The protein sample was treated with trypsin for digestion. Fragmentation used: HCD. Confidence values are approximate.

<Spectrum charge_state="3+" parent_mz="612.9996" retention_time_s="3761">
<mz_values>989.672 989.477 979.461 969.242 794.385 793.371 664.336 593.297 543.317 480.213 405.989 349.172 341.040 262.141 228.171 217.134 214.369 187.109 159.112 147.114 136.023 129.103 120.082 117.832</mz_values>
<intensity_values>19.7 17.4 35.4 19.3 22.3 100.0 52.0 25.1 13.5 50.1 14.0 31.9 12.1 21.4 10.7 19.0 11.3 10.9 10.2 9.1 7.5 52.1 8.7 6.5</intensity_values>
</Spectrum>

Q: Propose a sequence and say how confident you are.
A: VKVSSLPFSVEALMSDK (99%)

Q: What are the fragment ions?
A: imm(F) (120.08); y1-H2O (129.10); y1 (147.11); int(VS-CO) (159.11); int(VS) (187.11); b2 (228.17); y2 (262.14); y3 (349.17); y4 (480.21); y5 (593.30); y6 (664.34); y7 (793.37); y9 (979.46)

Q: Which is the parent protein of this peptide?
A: Homeobox protein MSX-2 (MSX2, P35548), residues 40 to 56.